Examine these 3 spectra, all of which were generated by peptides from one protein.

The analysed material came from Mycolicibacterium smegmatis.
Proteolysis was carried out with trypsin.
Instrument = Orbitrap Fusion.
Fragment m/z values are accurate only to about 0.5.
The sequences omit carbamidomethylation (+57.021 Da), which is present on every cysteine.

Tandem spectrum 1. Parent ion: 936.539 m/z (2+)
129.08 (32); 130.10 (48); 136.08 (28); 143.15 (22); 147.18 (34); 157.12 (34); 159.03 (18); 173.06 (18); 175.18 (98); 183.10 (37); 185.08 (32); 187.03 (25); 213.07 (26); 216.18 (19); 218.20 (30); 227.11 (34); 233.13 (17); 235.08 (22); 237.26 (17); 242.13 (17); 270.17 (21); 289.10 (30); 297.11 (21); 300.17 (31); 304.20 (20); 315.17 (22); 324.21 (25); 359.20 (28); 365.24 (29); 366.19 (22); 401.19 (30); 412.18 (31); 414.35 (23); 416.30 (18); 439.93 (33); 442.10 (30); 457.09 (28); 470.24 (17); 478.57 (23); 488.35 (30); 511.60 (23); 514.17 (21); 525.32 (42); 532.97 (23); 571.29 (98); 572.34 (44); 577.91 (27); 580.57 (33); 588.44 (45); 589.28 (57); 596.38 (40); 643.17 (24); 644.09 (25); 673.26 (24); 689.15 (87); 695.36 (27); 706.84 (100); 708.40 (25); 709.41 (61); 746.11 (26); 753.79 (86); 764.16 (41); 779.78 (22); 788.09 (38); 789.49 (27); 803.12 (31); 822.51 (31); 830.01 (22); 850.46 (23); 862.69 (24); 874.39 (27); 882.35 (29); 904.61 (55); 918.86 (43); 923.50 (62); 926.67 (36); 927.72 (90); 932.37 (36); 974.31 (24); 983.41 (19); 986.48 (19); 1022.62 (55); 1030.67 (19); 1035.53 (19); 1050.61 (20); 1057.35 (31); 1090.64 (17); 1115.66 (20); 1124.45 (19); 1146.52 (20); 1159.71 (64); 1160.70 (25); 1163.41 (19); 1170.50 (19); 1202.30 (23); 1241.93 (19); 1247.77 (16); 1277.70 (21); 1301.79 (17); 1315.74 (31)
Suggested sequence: GELTGVGVHVTLLAPGPVR - confident, 99%
What each peak is: y1 at 175.18, y5 at 525.32, y6 at 596.38, y7 at 709.41, y8 at 822.51, y9 at 923.50, y10 at 1022.62, y11 at 1159.71, y11(2+) at 580.57, y13 at 1315.74, b2 at 187.03, b3 at 300.17, b4 at 401.19, b9 at 850.46, b11 at 1050.61, y1-18 at 157.12, b8-18 at 695.36, a2 at 159.03, prec-18(2+) at 927.72, y11 13C at 1160.70

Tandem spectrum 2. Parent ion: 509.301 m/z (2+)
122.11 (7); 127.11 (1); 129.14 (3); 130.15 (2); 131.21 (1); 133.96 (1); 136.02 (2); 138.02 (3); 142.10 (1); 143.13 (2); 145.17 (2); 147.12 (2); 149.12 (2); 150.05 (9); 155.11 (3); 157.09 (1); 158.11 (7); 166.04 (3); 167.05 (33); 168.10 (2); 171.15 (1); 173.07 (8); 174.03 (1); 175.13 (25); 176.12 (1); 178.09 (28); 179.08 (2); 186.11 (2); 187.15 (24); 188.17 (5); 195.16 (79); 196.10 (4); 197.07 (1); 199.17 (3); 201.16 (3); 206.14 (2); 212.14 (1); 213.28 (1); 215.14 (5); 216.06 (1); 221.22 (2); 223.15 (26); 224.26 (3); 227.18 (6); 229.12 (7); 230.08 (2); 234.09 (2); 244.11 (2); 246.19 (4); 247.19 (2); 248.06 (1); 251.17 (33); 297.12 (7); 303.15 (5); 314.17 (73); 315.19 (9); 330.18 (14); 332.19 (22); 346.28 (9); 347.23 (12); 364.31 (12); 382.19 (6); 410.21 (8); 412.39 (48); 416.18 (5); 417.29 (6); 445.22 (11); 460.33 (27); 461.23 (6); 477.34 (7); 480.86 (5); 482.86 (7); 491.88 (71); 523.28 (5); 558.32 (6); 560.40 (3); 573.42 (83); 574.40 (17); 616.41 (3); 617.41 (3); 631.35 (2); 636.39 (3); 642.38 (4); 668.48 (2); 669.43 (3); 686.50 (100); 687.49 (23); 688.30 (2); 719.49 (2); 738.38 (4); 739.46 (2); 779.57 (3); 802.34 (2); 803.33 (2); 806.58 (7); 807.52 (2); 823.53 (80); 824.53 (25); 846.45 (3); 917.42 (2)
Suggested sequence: GHHLIITAR - confident, 99%
What each peak is: y1 at 175.13, y2 at 246.19, y3 at 347.23, y4 at 460.33, y5 at 573.42, y6 at 686.50, y7 at 823.53, y7(2+) at 412.39, y8(2+) at 480.86, b2 at 195.16, b3 at 332.19, b4 at 445.22, b4(2+) at 223.15, b5 at 558.32, y1-17 at 158.11, y2-17 at 229.12, y3-17 at 330.18, y6-18 at 668.48, y6-17 at 669.43, y7-17 at 806.58, b2-17 at 178.09, b3-18 at 314.17, a2 at 167.05, a4 at 417.29, y4 13C at 461.23, y5 13C at 574.40, y6 13C at 687.49, y7-17 13C at 807.52, y7 13C at 824.53

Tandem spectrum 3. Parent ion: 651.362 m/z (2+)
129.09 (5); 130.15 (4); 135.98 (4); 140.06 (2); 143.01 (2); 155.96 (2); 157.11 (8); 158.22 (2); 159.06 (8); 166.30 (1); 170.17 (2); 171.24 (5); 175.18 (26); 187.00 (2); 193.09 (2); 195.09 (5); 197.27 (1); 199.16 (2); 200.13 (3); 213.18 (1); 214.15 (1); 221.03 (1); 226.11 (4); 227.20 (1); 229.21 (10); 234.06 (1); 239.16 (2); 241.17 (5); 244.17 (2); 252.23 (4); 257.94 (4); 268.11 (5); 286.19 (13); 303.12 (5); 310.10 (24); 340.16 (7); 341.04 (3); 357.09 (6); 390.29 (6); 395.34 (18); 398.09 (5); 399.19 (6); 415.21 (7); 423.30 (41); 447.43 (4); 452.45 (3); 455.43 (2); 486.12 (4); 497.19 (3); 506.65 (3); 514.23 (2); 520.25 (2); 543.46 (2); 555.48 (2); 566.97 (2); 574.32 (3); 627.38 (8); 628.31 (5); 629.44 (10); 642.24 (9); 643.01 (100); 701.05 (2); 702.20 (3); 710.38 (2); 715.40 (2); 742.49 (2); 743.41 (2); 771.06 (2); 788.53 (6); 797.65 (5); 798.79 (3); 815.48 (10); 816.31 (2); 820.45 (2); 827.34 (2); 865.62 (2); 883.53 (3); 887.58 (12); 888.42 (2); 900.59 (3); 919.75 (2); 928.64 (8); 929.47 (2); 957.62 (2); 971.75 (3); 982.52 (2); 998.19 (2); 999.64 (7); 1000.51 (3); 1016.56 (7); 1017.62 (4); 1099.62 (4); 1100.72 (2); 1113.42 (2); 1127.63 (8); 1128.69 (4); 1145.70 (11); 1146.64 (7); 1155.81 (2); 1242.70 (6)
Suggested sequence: REEVLTSLAQR - confident, 99%
What each peak is: y1 at 175.18, y5 at 574.32, y7 at 788.53, y8 at 887.58, y9 at 1016.56, y10 at 1145.70, b2 at 286.19, b3 at 415.21, b4 at 514.23, b5 at 627.38, b7 at 815.48, b8 at 928.64, y1-18 at 157.11, b2-18 at 268.11, b4-17 at 497.19, b9-17 at 982.52, a1 at 129.09, a8 at 900.59, a10 at 1099.62, prec-18(2+) at 642.24, b7 13C at 816.31, y8 13C at 888.42, b8 13C at 929.47, y9 13C at 1017.62, y10 13C at 1146.64

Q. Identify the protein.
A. NADP-dependent 3-hydroxy acid dehydrogenase YdfG (MSMEI_4605, I7GCS8).

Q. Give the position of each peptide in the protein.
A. GHHLIITAR (33-41), REEVLTSLAQR (42-52), GELTGVGVHVTLLAPGPVR (173-191).

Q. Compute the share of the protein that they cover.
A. Of 268 residues, they cover 39 (15%).